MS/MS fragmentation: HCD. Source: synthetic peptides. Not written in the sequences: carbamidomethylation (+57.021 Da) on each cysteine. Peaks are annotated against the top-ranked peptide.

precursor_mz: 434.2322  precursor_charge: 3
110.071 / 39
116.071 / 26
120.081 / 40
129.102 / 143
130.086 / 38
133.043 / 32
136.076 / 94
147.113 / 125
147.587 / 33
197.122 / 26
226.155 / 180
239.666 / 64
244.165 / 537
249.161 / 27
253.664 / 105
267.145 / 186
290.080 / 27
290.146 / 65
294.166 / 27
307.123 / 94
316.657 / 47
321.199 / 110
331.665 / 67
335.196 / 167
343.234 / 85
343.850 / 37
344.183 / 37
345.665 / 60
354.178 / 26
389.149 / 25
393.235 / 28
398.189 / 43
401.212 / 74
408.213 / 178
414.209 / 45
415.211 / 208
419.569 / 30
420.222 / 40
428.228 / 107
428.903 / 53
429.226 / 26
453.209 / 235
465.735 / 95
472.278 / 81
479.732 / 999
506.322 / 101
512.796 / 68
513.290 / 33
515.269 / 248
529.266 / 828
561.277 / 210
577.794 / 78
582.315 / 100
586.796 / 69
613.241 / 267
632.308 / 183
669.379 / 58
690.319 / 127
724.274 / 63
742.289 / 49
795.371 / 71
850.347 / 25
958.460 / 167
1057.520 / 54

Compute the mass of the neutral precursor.
1299.675 Da [(m/z − 1.00728) × 3].

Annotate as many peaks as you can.
479.73,b7^2
529.27,b8^2
244.17,y2
415.21,b6^2
632.31,y5
226.16,y2-H2O
335.20,b5^2
958.46,b7
129.10,y1-H2O
147.11,y1
428.23,precursor-H2O^3
253.66,b4^2
506.32,b4
582.32,y9^2
136.08,imm(Y)
343.23,y3
472.28,y4
577.79,b9^2
795.37,y6
669.38,b5
1057.52,b8
316.66,y5^2
398.19,y6^2
110.07,imm(H)
130.09,y1-NH3
147.59,b2^2
133.04,imm(C(cam))
393.24,b3
290.08,int CE
294.17,b2
197.12,b3^2
389.15,int CEV

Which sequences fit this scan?
1. HRVLYCEVPK - 0.99
Likely also present: AREGFECYDR, 3+, precursor 434.86. Ions: y2 290.15, b4 414.21, y3 453.21, b5 561.28, y4 613.24, b6 690.32, b7 850.35